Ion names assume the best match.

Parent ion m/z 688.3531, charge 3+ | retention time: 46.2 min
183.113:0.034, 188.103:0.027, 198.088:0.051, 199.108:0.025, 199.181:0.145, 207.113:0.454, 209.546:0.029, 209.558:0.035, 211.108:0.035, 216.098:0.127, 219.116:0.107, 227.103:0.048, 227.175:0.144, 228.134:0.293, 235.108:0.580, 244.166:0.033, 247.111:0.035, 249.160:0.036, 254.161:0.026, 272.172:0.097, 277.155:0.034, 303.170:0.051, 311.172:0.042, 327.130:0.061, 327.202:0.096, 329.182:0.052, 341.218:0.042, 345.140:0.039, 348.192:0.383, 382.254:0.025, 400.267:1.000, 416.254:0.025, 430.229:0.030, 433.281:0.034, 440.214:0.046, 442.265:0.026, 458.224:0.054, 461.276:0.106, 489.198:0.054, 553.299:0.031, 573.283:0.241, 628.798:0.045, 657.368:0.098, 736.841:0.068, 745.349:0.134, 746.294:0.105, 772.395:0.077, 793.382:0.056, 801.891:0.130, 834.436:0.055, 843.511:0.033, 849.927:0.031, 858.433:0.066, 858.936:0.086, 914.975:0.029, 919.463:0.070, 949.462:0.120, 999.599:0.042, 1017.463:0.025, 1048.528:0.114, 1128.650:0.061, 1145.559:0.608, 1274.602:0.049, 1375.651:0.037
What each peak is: 400.267 [y3], 657.368 [y6], 772.395 [y7], 919.463 [y8], 1145.559 [y10], 573.283 [y10^2], 1274.602 [y11], 1375.651 [y12], 745.349 [y13^2], 801.891 [y14^2], 858.433 [y15^2], 914.975 [y16^2], 235.108 [b2], 348.192 [b3], 461.276 [b4], 382.254 [y3-H2O], 628.798 [y11-H2O^2], 736.841 [y13-NH3^2], 793.382 [y14-NH3^2], 849.927 [y15-NH3^2], 207.113 [a2], 433.281 [a4], 188.103 [int. NT-CO], 198.088 [int. NT-H2O], 199.108 [int. EP-CO], 199.181 [int. IL-CO], 216.098 [int. NT], 227.103 [int. EP], 227.175 [int. IL], 249.160 [int. YI-CO], 254.161 [int. PR], 277.155 [int. YI], 311.172 [int. LNT-H2O], 327.130 [int. NTE-H2O], 329.182 [int. LNT], 341.218 [int. LLN], 345.140 [int. NTE], 442.265 [int. LLNT], 458.224 [int. LNTE], 489.198 [int. PEFD], 858.936 [y15^2+i]
Call: AYILLNTEPEFDAADPRK
Est. probability: 0.99
Modified residues: none
Formula: C93H143N23O30
Error: +0.2 ppm
Intensity explained: 78%
Species: Cupriavidus necator
Observed mass: 2062.037 Da
Stretches of unproven order: A1-Y2, P9-E10, A13-D15, P16-K18
Probable co-eluting peptide: INVVDGFTVDAPK, 2+, precursor 687.87. Ions: 228.134 [b2], 244.166 [y2], 327.202 [b3], 430.229 [y4], 834.436 [y8], 949.462 [y9], 1048.528 [y10]

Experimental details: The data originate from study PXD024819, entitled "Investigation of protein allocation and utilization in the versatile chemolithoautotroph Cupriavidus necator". The sample material stems from Cupriavidus necator H16. Sample details: strain: H16 (DSM 428); genome: GCA_000009285.2; material: whole cells; setting: chemostat steady state; medium: minimal medium, ammonium limitation (fructose carbon source); dilution rate: 0.20 per hour. Enzymatic digestion was performed using trypsin. Fragmentation was carried out by HCD, with Q Exactive HF as the instrument.